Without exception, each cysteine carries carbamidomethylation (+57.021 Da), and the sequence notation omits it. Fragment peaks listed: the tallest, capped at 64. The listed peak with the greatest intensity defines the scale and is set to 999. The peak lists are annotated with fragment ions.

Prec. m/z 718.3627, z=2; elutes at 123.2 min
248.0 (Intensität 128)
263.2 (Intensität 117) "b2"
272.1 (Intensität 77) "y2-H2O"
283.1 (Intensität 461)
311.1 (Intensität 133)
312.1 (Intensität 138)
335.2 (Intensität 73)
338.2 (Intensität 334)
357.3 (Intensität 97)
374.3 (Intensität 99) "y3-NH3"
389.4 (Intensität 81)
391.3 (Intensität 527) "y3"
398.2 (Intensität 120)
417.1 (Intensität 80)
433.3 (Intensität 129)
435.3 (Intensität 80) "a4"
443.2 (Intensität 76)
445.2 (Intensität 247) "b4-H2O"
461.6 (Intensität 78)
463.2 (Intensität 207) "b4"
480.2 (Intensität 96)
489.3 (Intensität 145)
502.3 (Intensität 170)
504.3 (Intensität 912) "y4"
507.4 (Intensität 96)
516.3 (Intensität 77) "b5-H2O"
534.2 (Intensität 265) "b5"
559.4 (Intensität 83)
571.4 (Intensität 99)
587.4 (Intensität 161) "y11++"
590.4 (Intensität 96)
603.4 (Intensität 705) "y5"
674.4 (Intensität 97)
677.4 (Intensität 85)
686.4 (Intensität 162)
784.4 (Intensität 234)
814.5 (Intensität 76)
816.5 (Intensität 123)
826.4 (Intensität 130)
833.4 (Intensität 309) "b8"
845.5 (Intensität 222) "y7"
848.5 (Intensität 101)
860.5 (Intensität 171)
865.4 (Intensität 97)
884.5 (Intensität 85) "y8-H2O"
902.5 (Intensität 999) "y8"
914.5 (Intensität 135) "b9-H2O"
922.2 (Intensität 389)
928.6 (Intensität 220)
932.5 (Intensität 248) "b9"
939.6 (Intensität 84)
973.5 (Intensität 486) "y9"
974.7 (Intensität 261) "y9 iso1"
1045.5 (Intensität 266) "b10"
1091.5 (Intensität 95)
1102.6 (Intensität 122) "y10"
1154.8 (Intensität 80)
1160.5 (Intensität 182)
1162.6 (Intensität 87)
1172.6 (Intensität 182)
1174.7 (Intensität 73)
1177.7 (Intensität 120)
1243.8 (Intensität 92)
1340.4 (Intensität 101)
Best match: FDAEAGELVITDR (almost certain, 99%)
Mods: none; Chemical formula: C62H98N16O23; Precursor mass error: +8.2 ppm; Intensity explained: 54%; Bond coverage: 8 of 12; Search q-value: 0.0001; Measured neutral mass: 1434.711 Da; Order not shown by the fragments: F1-D2, E7-L8, T11-R13

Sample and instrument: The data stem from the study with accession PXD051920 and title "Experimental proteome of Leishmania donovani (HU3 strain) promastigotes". Species of origin: Leishmania donovani. Sample conditions: strain: HU3; material: promastigote cells; time: mid-logarithmic growth phase; medium: RPMI with 10% fetal bovine serum and hemin. Cleaved with trypsin. Mass spectrometer used: LTQ Orbitrap Velos. Fragments were measured at unit resolution, so match them within 0.5 m/z.